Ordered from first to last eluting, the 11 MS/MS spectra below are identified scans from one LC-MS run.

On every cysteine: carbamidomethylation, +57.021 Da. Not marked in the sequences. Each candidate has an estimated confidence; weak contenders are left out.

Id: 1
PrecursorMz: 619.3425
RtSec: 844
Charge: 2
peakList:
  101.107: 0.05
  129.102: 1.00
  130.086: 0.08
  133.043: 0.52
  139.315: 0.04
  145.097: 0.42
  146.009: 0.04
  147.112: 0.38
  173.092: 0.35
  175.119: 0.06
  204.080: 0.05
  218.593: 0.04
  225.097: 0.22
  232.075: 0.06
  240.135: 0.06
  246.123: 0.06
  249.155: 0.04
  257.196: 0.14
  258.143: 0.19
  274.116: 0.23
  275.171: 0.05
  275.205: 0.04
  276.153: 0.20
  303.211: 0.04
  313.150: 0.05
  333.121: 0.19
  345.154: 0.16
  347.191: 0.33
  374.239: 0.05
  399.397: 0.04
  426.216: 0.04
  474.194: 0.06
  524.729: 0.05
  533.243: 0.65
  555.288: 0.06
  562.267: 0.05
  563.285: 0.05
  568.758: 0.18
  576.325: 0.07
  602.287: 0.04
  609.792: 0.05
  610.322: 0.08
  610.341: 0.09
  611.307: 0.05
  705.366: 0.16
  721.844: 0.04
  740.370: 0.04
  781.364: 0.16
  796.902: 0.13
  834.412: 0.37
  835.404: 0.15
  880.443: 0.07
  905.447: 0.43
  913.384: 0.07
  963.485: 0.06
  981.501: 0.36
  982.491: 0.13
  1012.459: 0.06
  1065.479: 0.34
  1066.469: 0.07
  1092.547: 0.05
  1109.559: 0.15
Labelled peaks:
- y1, 147.112
- y2, 275.171
- y3, 374.239
- y6, 781.364
- y7, 880.443
- y8, 981.501
- y9(2+), 555.288
- b2, 257.196
- y1-H2O, 129.102
- y1-NH3, 130.086
- y2-NH3, 258.143
- y8-H2O, 963.485
- y9-NH3, 1092.547
- a1, 101.107
- parent-H2O(2+), 610.341
Assignment: KKTVYDEVQK
Certainty: 99%
Other possibilities: none close

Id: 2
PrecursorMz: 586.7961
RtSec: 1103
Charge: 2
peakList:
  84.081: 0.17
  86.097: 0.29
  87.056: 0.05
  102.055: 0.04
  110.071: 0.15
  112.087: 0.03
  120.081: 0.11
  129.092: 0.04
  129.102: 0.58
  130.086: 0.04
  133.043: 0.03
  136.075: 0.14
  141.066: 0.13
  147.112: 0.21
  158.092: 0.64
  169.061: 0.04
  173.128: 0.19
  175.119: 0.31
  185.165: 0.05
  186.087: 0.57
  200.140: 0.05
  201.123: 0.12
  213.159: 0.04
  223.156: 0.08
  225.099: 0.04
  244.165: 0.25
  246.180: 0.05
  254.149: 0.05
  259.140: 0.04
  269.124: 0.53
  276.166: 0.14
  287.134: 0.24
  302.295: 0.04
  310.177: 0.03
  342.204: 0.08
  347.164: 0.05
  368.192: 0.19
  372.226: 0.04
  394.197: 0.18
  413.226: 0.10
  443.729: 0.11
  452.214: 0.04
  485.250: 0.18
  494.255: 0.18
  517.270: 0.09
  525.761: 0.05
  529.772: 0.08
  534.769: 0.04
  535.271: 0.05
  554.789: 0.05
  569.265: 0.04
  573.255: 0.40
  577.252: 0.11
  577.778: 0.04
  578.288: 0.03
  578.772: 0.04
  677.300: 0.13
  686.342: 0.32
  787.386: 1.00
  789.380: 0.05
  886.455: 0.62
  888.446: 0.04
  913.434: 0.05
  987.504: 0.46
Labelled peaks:
- y1, 175.119
- y2, 276.166
- y3, 413.226
- y4, 573.255
- y5, 686.342
- y6, 787.386
- y6(2+), 394.197
- y7, 886.455
- y7(2+), 443.729
- y8, 987.504
- y8(2+), 494.255
- y9(2+), 529.772
- b2, 186.087
- b3, 287.134
- y8-H2O(2+), 485.250
- b2-NH3, 169.061
- b3-H2O, 269.124
- b4-H2O, 368.192
- a1, 87.056
- a2, 158.092
- a3, 259.140
- int(TV-CO), 173.128
- int(TV), 201.123
- imm(L/I), 86.097
- imm(H), 110.071
- imm(R-NH3), 112.087
- imm(C(cam)), 133.043
Assignment: NATVTICHTR
Certainty: 99%
Other possibilities: none close

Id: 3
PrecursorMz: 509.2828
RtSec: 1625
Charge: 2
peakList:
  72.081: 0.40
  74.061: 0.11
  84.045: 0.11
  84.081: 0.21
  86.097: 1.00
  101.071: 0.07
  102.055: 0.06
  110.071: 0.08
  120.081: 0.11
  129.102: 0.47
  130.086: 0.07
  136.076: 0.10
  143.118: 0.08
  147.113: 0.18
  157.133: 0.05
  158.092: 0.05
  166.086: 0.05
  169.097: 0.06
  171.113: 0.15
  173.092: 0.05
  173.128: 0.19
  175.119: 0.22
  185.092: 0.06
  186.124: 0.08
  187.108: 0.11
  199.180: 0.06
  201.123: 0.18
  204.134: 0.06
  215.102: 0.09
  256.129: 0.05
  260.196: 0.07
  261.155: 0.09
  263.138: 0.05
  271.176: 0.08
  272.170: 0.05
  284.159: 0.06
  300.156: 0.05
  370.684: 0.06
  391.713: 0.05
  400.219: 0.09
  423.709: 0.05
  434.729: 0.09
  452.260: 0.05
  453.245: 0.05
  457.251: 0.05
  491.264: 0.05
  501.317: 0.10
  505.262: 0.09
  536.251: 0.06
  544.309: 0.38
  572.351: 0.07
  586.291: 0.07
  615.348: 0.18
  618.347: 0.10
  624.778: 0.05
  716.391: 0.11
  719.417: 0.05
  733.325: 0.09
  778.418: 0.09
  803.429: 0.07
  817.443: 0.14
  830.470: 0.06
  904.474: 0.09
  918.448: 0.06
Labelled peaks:
- y1, 147.113
- y2, 261.155
- y5, 544.309
- y6, 615.348
- y7, 716.391
- y8, 803.429
- y1-H2O, 129.102
- y1-NH3, 130.086
- b3-H2O, 284.159
- a1, 74.061
- int(APS), 256.129
- imm(V), 72.081
- imm(K-NH3), 84.081
- imm(L/I), 86.097
Assignment: TLSTAPSVNK
Certainty: 99%
Other possibilities: none close

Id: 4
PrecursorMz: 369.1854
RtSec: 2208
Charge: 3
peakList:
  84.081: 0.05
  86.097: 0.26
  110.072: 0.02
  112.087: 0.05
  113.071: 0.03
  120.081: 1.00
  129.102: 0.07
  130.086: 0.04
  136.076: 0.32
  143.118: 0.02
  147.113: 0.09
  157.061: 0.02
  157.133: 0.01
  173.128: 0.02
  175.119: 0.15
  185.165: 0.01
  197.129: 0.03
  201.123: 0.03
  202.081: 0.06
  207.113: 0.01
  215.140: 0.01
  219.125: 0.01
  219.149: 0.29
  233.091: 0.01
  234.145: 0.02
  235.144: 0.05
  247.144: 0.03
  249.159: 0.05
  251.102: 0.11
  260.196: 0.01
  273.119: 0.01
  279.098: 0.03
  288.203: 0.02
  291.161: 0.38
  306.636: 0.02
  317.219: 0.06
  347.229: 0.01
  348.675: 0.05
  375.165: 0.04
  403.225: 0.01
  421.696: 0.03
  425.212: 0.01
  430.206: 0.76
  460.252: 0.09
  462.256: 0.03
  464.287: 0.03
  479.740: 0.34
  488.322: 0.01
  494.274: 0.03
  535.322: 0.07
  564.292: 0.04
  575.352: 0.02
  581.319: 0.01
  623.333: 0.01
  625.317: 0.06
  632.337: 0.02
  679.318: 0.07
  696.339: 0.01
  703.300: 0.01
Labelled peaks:
- y1, 175.119
- y4, 581.319
- y4(2+), 291.161
- y5, 696.339
- y5(2+), 348.675
- y6(2+), 430.206
- y7(2+), 479.740
- b2, 247.144
- y4-NH3, 564.292
- y5-NH3, 679.318
- y6-NH3(2+), 421.696
- a2, 219.149
- int(SY-H2O), 233.091
- int(SY), 251.102
- int(YD), 279.098
- imm(R-NH3), 112.087
- imm(F), 120.081
- imm(Y), 136.076
Assignment: FVYDSYRR
Certainty: 99%
Other possibilities: none close

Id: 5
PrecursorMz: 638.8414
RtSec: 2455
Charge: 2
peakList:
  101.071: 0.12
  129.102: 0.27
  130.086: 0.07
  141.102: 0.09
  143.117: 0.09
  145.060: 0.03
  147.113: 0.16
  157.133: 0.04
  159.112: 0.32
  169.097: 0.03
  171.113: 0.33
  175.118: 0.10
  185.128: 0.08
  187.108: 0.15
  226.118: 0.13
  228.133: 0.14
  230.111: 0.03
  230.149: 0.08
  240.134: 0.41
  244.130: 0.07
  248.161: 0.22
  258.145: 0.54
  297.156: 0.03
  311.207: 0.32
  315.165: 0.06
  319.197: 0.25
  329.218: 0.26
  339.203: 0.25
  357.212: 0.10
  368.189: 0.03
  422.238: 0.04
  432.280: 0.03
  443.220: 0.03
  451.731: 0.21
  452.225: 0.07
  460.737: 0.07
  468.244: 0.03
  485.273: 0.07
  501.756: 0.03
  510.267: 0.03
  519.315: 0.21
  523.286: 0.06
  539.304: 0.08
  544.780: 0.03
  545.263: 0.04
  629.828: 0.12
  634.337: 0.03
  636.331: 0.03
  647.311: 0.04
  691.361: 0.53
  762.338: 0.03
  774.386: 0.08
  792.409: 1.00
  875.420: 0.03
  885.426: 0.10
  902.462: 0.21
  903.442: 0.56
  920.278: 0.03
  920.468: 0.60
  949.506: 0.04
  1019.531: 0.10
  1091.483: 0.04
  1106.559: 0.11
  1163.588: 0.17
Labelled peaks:
- y1, 147.113
- y2, 248.161
- y3, 319.197
- y4, 432.280
- y5, 519.315
- y6, 634.337
- y7, 691.361
- y8, 792.409
- y9, 920.468
- y9(2+), 460.737
- y10, 1019.531
- y10(2+), 510.267
- y11, 1106.559
- y12, 1163.588
- b2, 171.113
- b3, 258.145
- b4, 357.212
- b5, 485.273
- y1-H2O, 129.102
- y1-NH3, 130.086
- y9-H2O, 902.462
- y9-NH3, 903.442
- y9-H2O(2+), 451.731
- y9-NH3(2+), 452.225
- y10-NH3(2+), 501.756
- y11-H2O(2+), 544.780
- b3-H2O, 240.134
- b4-H2O, 339.203
- b5-NH3, 468.244
- a2, 143.117
- a3, 230.149
- a4, 329.218
- parent-H2O(2+), 629.828
- int(GS), 145.060
- int(LA-CO), 157.133
- int(SV-CO), 159.112
- int(SV-H2O), 169.097
- int(LA), 185.128
- int(SV), 187.108
- int(GSV-H2O), 226.118
- int(VQ), 228.133
- int(QT), 230.111
- int(GSV), 244.130
- int(SVQ-H2O), 297.156
- int(SVQ), 315.165
- imm(Q), 101.071
Assignment: LGSVQTGDSLATK
Certainty: 99%
Other possibilities: none close

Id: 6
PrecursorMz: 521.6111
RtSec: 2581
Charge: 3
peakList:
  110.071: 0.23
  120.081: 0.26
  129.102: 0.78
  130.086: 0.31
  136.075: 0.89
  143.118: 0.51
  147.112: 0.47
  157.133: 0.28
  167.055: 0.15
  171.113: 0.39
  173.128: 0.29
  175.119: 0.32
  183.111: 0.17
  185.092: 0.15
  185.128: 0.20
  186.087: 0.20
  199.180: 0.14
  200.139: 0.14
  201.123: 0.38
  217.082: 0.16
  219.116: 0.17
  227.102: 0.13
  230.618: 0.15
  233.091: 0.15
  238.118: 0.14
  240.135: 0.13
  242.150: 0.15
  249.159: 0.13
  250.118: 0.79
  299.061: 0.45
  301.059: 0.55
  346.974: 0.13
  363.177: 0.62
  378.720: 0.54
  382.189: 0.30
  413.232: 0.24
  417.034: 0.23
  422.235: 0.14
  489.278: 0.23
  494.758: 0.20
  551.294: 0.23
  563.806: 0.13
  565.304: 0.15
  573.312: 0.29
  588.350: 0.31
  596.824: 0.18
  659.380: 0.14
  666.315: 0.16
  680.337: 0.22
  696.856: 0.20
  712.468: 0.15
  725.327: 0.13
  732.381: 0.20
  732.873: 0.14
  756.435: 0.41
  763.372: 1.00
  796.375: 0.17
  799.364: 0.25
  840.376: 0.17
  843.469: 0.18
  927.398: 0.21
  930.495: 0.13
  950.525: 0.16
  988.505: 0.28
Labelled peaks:
- y1, 147.112
- y9, 950.525
- y12(2+), 596.824
- y14(2+), 696.856
- y15(2+), 732.381
- b2, 171.113
- b3, 242.150
- y1-H2O, 129.102
- y1-NH3, 130.086
- y2-H2O, 200.139
- y2-NH3, 201.123
- a2, 143.118
- imm(F), 120.081
Assignment: VAAENGATAGKFDLAK
Certainty: 90%
Other possibilities: none close

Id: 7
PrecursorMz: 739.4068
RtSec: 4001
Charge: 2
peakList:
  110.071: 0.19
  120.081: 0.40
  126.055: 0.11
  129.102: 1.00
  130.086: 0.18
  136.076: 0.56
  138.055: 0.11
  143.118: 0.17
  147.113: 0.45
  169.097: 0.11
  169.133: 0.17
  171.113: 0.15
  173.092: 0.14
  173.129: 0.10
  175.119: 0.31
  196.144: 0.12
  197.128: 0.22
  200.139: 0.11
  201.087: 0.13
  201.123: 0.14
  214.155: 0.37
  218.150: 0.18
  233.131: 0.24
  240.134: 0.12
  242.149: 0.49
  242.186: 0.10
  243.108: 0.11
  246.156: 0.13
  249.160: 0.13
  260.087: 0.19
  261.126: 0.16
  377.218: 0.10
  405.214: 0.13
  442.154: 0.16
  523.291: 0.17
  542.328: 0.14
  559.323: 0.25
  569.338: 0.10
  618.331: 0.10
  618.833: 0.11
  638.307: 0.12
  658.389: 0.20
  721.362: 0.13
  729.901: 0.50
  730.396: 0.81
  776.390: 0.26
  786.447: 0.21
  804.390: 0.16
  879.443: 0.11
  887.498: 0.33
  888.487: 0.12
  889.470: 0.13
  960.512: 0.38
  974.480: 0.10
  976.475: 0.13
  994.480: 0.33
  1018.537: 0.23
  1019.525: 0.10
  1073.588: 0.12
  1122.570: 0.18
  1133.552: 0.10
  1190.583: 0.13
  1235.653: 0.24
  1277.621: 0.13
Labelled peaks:
- y1, 147.113
- y7, 776.390
- y8, 889.470
- y9, 960.512
- y10, 1073.588
- y11(2+), 618.833
- b2, 171.113
- b3, 242.149
- b4, 405.214
- y1-H2O, 129.102
- y1-NH3, 130.086
- a2, 143.118
- a3, 214.155
- a4, 377.218
- parent-H2O(2+), 730.396
- imm(Y), 136.076
Assignment: GLAYIAIAEDGTRK
Certainty: 99%
Other possibilities: none close

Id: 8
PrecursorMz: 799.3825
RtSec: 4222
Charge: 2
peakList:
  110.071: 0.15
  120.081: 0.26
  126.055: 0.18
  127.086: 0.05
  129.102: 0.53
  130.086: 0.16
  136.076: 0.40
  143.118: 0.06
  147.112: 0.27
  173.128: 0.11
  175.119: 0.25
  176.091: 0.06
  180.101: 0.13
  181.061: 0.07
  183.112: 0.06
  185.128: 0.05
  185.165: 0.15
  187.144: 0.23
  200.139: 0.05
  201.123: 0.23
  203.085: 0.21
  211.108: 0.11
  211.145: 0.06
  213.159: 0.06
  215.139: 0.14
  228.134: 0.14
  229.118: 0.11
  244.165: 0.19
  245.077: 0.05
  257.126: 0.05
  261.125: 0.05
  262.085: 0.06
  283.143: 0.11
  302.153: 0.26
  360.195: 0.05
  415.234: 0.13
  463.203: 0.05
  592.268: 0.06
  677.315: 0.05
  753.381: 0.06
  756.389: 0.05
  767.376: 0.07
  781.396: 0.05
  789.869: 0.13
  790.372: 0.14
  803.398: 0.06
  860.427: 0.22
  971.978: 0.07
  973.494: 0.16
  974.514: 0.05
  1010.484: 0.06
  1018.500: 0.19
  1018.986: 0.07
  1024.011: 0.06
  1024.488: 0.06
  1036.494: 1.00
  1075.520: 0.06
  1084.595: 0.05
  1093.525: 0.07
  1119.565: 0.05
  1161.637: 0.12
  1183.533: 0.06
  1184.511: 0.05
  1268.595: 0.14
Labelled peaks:
- y1, 147.112
- y7, 753.381
- y10, 1036.494
- y11, 1183.533
- y11(2+), 592.268
- b2, 203.085
- b3, 302.153
- b4, 415.234
- y1-H2O, 129.102
- y1-NH3, 130.086
- b8-CH4SO, 781.396
- parent-H2O(2+), 790.372
- int(VLM(+15.99)), 360.195
- imm(Y), 136.076
Assignment: AMVLM(+15.99)PGEGYEGVTK
Certainty: 90%
Other possibilities: none close

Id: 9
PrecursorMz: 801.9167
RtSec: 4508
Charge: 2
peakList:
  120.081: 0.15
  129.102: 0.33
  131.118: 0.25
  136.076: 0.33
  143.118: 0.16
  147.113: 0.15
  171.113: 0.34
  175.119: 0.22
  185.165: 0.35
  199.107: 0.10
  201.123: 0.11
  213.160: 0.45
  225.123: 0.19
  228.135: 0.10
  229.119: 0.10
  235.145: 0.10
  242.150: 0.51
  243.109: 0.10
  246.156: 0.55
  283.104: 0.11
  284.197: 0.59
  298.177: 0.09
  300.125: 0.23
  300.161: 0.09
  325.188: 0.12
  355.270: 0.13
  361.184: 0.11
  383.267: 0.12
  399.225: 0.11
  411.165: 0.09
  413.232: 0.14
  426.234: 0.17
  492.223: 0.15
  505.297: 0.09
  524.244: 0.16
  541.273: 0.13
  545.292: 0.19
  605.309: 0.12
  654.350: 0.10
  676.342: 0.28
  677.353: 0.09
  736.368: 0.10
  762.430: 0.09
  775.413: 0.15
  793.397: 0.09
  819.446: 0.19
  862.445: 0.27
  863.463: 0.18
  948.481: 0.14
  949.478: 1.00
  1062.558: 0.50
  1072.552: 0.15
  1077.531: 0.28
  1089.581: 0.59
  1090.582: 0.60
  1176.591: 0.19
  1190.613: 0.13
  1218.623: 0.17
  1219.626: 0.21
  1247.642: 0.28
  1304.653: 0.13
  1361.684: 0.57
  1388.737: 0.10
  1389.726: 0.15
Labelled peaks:
- y1, 175.119
- y2, 246.156
- y3, 361.184
- y4, 492.223
- y5, 605.309
- y6, 676.342
- y7, 775.413
- y8, 862.445
- y9, 949.478
- y10, 1062.558
- y11, 1190.613
- y12, 1247.642
- y13, 1361.684
- b2, 242.150
- b5, 541.273
- b6, 654.350
- y14-H2O(2+), 736.368
- b2-NH3, 225.123
- b5-NH3, 524.244
- parent-NH3(2+), 793.397
Assignment: IQNGQISSVALMDAR
Certainty: 99%
Other possibilities: none close
Likely interfering peptide: IVAVEPETSAVLSTGK, 2+, precursor 800.94. Ions: y1 147.113, b2 213.160, b3 284.197, b4 383.267, y5 505.297, y8 762.430, y11 1089.581, y12 1218.623

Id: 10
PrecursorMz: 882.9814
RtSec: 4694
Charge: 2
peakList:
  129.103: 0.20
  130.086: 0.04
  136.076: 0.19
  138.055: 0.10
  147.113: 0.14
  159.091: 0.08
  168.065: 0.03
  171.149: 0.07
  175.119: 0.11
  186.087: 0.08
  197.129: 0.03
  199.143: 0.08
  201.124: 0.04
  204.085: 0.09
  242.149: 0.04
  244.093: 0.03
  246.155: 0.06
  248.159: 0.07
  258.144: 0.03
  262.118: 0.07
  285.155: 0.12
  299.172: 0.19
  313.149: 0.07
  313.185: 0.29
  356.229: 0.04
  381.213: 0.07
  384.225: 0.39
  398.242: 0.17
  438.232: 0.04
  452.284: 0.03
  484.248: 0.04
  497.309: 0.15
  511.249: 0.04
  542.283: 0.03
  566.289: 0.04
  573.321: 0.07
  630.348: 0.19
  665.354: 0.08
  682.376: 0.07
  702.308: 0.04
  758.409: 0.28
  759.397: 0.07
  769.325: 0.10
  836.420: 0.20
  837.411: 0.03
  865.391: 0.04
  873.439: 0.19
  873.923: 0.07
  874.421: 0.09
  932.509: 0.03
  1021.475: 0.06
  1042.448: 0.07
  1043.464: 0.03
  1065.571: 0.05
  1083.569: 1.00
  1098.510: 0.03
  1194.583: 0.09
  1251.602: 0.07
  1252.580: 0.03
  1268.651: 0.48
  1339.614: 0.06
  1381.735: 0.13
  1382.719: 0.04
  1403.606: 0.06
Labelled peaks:
- y1, 147.113
- y2, 248.159
- y5, 573.321
- y6, 630.348
- y8, 758.409
- y9, 873.439
- y11, 1083.569
- y11(2+), 542.283
- y13, 1268.651
- y14, 1381.735
- b2, 199.143
- b3, 313.185
- b4, 384.225
- b5, 497.309
- b7, 682.376
- y1-H2O, 129.103
- y1-NH3, 130.086
- y11-H2O, 1065.571
- y12-NH3, 1194.583
- y13-NH3, 1251.602
- b7-NH3, 665.354
- a2, 171.149
- a4, 356.229
- int(NA), 186.087
- int(ALG), 242.149
- int(DGA), 244.093
- int(VNA), 285.155
- int(NAL), 299.172
- int(VNAL), 398.242
- int(PIDGAG), 511.249
Assignment: VVNALGQPIDGAGPIDTK
Certainty: 99%
Other possibilities: none close

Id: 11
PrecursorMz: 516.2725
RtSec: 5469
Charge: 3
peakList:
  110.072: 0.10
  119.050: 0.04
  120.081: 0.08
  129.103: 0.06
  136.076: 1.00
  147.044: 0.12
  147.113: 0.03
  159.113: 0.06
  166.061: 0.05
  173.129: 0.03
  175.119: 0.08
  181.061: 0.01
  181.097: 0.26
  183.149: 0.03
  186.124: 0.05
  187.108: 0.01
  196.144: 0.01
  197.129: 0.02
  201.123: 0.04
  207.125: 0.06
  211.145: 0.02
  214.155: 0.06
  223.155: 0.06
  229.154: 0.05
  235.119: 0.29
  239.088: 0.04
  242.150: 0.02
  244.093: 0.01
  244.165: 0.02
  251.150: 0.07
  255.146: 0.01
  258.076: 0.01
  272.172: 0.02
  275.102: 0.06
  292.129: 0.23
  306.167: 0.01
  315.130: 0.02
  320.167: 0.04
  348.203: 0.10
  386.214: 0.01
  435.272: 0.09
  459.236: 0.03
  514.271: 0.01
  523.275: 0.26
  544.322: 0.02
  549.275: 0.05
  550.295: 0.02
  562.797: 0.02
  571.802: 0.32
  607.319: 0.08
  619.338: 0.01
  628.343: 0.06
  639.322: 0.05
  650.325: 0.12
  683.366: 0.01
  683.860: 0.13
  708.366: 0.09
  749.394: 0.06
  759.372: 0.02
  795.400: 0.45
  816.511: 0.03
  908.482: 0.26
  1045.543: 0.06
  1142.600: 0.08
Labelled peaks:
- y1, 175.119
- y3, 435.272
- y4, 550.295
- y5, 607.319
- y6, 708.366
- y7, 795.400
- y8, 908.482
- y9, 1045.543
- y9(2+), 523.275
- y10, 1142.600
- y10(2+), 571.802
- y11(2+), 628.343
- b2, 292.129
- b5, 639.322
- b5(2+), 320.167
- y9-H2O(2+), 514.271
- y10-H2O(2+), 562.797
- y11-H2O(2+), 619.338
- y12-H2O(2+), 683.366
- y12-NH3(2+), 683.860
- b2-NH3, 275.102
- int(IS-CO), 173.129
- int(IP-CO), 183.149
- int(IS), 201.123
- int(PH-CO), 207.125
- int(IP), 211.145
- int(QI-CO), 214.155
- int(HI-CO), 223.155
- int(PH), 235.119
- int(QI), 242.150
- int(HI), 251.150
- int(IPH), 348.203
- imm(H), 110.072
- imm(F), 120.081
- imm(Y), 136.076
Assignment: YQIPHISTGDIFR
Certainty: 99%
Other possibilities: none close
Likely interfering peptide: SVNEALAIVTYNPR, 3+, precursor 516.28. Ions: b2 187.108, y2 272.172, y3 386.214, y4 549.275, y5 650.325, y6 749.394

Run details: The protease here was trypsin.